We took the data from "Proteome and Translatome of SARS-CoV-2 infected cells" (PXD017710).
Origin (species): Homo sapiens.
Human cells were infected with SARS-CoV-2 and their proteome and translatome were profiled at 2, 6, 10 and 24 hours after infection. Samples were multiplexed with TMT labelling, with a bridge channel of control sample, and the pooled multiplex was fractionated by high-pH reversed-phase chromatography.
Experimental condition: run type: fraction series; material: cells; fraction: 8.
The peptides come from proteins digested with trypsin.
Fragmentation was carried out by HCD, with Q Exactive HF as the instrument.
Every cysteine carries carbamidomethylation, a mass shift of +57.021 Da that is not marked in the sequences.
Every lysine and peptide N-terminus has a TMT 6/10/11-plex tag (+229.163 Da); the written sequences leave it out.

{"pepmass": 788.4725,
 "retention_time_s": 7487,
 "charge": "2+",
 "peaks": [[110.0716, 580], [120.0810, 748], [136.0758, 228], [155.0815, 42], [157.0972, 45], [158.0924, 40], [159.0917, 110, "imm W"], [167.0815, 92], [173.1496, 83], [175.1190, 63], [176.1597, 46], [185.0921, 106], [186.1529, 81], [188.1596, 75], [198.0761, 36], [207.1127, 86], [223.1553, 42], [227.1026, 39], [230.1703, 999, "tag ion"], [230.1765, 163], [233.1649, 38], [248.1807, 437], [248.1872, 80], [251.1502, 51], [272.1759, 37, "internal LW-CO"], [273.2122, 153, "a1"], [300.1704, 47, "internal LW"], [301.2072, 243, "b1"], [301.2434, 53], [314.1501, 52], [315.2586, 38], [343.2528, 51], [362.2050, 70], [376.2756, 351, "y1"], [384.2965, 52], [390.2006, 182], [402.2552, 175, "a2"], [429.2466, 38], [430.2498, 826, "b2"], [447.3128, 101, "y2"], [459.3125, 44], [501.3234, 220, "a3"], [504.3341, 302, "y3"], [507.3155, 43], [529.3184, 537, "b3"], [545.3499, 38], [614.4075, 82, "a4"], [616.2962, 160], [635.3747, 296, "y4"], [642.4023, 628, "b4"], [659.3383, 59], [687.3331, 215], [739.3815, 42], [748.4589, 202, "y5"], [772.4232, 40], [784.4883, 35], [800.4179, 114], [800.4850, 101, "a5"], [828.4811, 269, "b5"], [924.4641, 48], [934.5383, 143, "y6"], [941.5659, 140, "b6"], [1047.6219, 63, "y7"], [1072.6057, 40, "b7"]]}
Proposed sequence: AEVLWLMGAK, very strong
Precursor error: +2.8 ppm
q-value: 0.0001
Source protein: Pre-mRNA-processing factor 6 (PRPF6, O94906)
Location: 607-616
Precursor neutral mass: 1574.930 Da
Stretches of unproven order: none